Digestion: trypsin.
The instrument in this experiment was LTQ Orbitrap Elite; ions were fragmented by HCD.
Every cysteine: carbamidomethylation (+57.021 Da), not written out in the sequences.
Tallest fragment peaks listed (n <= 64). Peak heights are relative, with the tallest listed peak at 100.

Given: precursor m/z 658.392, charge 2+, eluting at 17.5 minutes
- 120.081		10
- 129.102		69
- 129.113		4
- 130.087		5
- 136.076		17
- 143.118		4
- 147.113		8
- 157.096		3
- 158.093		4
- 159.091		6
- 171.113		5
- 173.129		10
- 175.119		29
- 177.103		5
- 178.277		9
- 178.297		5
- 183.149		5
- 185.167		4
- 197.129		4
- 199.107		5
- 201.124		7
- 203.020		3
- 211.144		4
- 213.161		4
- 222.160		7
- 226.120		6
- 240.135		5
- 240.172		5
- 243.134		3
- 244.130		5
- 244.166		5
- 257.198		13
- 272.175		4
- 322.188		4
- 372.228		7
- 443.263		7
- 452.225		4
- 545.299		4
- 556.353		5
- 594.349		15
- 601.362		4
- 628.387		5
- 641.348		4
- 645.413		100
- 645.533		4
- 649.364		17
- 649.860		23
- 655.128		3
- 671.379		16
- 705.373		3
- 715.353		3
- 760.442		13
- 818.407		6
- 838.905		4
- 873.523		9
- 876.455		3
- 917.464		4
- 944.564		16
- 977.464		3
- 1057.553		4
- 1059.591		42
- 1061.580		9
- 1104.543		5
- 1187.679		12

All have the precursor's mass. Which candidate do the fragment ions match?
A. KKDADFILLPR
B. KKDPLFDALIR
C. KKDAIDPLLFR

KKDAIDPLLFR, labeled C. How many b and y ions match? 10 for A, 7 for B and 14 for C.

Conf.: 99%
Ion assignments: 645.413: y5, 1059.591: y9, 175.119: y1, 944.564: y8, 671.379: b6, 594.349: y10(2+), 257.198: b2, 760.442: y6, 1187.679: y10, 120.081: Imm-F, 873.523: y7, 372.228: b3, 443.263: b4, 244.130: int(KD), 628.387: y5-17, 556.353: b5, 240.172: b2-17, 183.149: int(PL-28), 129.113: Imm-R, 322.188: y2, 158.093: y1-17, 211.144: int(PL)